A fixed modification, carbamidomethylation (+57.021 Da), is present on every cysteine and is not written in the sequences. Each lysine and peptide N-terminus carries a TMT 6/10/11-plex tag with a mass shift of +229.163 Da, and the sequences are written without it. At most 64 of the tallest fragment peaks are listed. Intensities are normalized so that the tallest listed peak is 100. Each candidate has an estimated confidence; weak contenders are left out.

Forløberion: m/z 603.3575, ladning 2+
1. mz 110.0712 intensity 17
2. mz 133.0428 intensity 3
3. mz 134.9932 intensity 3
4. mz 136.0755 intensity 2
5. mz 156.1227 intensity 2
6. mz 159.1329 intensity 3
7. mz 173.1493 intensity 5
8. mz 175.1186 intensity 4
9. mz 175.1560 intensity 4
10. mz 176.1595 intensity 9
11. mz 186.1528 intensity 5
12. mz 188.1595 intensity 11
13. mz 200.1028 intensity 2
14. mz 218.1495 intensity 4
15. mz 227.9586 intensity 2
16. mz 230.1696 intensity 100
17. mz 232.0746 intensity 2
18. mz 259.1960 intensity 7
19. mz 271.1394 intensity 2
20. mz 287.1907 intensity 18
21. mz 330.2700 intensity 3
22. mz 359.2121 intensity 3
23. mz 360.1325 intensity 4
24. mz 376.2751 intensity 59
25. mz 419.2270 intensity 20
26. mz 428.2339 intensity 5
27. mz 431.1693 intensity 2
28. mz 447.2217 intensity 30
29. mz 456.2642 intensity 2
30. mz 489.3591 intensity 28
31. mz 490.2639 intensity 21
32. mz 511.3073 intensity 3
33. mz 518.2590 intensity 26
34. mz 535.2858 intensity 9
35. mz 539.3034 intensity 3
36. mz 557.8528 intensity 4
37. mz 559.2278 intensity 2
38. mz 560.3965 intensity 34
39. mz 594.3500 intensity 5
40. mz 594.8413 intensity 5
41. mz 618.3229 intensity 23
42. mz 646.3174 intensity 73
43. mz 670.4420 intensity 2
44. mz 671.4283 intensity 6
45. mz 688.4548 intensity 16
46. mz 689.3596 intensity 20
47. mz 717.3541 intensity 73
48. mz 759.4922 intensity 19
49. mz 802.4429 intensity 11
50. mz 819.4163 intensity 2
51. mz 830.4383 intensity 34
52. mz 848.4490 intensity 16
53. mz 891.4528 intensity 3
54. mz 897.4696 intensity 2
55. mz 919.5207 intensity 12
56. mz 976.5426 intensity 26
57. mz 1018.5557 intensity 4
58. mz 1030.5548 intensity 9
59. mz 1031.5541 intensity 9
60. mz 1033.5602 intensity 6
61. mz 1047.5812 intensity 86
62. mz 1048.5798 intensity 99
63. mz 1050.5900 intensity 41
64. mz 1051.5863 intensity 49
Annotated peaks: y1 +K at 376.28, y2 +L at 489.36, y3 +A at 560.40, y4 +Q at 688.45, y5 +A at 759.49, y6 +C at 919.52, b1 +G at 287.19, b2 +C at 447.22, b3 +A at 518.26, b4 +Q at 646.32, b5 +A at 717.35, b6 +L at 830.44, y4-H2O at 670.44, y4-NH3 at 671.43, a1 at 259.20, a2 at 419.23, a3 at 490.26, a4 at 618.32, a5 at 689.36, a6 at 802.44, prec-H2O²⁺ at 594.35, prec-NH3²⁺ at 594.84, internal-AQ at 200.10, internal-CA at 232.07, internal-AQA at 271.14, internal-CAQ at 360.13, internal-CAQA at 431.17, immonium C(cam) at 133.04, cleaved tag at 230.17
Peptide: GCAQALK
Reliability: 0.99
Calculated mass: 1204.7004 Da | Error: +0.1 ppm | Intensity explained: 59% | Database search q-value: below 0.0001 | Measured neutral mass: 1204.700 Da | Order not shown by the fragments: none

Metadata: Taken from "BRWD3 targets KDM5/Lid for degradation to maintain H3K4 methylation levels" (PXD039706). Sample origin: Drosophila melanogaster. Experimental condition: material: embryos; time: 18-24 h after egg laying; extract: anti-HA immunoprecipitation; mixed conditions: BRWD3-HA IP and Oregon-R control IP, 3 replicates each. The proteins had been digested by trypsin. MS/MS on Orbitrap Fusion, fragmentation by HCD.